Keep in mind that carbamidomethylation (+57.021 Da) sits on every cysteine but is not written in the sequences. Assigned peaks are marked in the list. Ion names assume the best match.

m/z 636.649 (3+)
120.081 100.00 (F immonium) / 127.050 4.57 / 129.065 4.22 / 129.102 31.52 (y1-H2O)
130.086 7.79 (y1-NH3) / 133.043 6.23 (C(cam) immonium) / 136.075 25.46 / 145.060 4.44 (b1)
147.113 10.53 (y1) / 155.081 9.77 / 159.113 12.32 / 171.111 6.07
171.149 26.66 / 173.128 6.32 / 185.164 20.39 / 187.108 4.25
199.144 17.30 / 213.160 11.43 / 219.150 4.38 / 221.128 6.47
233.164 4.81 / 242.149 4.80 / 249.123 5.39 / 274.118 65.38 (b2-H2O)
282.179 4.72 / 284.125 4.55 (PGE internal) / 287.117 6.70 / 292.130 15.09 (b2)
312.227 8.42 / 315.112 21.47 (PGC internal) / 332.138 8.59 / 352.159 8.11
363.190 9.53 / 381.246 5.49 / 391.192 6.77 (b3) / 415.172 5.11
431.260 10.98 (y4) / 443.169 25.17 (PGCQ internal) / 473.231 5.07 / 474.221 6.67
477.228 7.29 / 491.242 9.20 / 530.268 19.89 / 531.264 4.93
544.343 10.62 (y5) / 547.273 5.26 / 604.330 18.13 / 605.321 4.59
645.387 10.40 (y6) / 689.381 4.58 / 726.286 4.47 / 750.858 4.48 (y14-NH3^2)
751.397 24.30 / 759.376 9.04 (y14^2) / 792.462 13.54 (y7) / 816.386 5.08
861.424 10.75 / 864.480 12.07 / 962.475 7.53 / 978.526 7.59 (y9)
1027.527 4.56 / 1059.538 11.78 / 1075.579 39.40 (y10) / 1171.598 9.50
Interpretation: (carb)-TFVPGCQPGEFTLGNIK, 0.90
Modifications: carbamylation on the N-terminus
Formula: C85H130N22O26S
Calculated monoisotopic mass: 1906.9247 Da
Intensity explained: 50%
Bond coverage: 10 of 16
Organism: Homo sapiens
Measured neutral mass: 1906.925 Da
Order not fixed by the main ion series: P4-Q7, G9-E10, G14-I16

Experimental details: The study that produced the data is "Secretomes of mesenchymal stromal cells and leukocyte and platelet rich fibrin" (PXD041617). The sample material stems from Homo sapiens. Experimental condition: material: L-PRF conditioned medium; extract: conditioned medium, 3 kDa ultrafiltration. For digestion, trypsin was used. Instrument: LTQ Orbitrap Elite, HCD.